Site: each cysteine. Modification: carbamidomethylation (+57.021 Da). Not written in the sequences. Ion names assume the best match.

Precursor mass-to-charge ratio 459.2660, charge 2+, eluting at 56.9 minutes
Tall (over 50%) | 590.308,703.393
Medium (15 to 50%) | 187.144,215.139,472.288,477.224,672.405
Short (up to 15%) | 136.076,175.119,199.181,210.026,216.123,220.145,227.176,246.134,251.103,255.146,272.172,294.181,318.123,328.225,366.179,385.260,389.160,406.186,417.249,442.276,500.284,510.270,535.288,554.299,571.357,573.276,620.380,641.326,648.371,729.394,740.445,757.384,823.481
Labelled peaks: y1 175.119; a2 187.144; internal LL-CO 199.181; b2 215.139; internal LL 227.176; y2-NH3 318.123; b3 328.225; y3-NH3 389.160; y3 406.186; y4 477.224; y5-NH3 573.276; y5 590.308; y6 703.393
Candidate: TLLLAACR [secure]
Formula: C39H72N12O11S; Theoretical neutral mass: 916.5164 Da; Matched intensity: 63%; Backbone bonds with an ion: 5 of 7; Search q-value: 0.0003; Precursor neutral mass: 916.517 Da; Order not shown by the fragments: T1-L2, A6-C7

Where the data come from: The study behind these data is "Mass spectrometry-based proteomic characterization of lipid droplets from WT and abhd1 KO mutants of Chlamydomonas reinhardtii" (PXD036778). This one is from Chlamydomonas reinhardtii. Sample details: material: isolated lipid droplets; treatment: nitrogen starvation; genotype: abhd1-2 knockout. The protease here was trypsin. The peptides were measured on Q Exactive HF.